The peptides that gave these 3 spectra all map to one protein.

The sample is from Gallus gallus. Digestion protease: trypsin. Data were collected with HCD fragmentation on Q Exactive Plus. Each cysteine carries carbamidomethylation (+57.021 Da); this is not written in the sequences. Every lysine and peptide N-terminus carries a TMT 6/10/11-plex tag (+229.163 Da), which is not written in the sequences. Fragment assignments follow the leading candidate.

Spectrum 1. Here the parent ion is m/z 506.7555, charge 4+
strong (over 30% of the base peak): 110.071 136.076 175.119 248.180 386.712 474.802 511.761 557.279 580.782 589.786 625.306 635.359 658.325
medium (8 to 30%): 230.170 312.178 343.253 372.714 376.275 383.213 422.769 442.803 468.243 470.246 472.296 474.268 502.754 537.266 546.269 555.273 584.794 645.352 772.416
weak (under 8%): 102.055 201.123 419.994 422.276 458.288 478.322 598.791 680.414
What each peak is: 175.119: y1, 312.178: y2, 383.213: y3, 470.246: y4, 557.279: y5, 658.325: y6, 472.296: b2, 635.359: b3, 772.416: b4, 386.712: b4 2+, 468.243: b5 2+, 511.761: b6 2+, 555.273: b7 2+, 598.791: b8 2+, 502.754: b6-H2O 2+, 546.269: b7-H2O 2+, 589.786: b8-H2O 2+, 625.306: b9-H2O 2+, 201.123: internal VT, 102.055: E immonium, 110.071: H immonium, 136.076: Y immonium, 230.170: intact tag
ID: ELYHYSSSAVTSSAHR 98%

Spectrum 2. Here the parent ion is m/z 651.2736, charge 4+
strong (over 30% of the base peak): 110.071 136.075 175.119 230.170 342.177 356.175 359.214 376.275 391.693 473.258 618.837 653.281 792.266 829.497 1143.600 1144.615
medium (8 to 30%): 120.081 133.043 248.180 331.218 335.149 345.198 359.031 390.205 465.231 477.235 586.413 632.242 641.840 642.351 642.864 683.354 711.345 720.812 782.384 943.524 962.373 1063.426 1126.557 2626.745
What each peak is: 175.119: y1, 335.149: y2, 632.242: y4, 792.266: y5, 962.373: y7, 1063.426: y8, 390.205: b1, 477.235: b2, 711.345: b4, 356.175: b4 2+, 782.384: b5, 391.693: b5 2+, 465.231: b6 2+, 653.281: b9 2+, 683.354: a4, 110.071: H immonium, 120.081: F immonium, 133.043: C(cam) immonium, 136.075: Y immonium, 230.170: intact tag
ID: CSPHAFCTDYATGLCCHCR 99%

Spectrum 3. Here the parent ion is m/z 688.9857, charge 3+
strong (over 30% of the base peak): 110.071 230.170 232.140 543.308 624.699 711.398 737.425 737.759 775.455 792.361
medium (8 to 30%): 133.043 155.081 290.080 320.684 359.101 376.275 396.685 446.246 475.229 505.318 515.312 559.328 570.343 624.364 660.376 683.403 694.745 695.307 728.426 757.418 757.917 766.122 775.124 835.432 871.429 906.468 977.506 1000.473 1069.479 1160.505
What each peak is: 232.140: y2, 475.229: y5, 695.307: y7, 792.361: y8, 396.685: y8 2+, 543.308: b4, 711.398: b6, 871.429: b7, 1000.473: b8, 1160.505: b9, 515.312: a4, 683.403: a6, 133.043: C(cam) immonium, 230.170: intact tag
ID: AGGQPACECLPGYAGDGR 99%

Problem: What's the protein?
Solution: Nidogen 2 (NID2, A0A8V0ZB31).

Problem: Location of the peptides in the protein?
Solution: CSPHAFCTDYATGLCCHCR (374-392), ELYHYSSSAVTSSAHR (547-562), AGGQPACECLPGYAGDGR (748-765).

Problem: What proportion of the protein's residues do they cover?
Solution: Residues covered: 53; residues in the protein: 1325; coverage: 4%.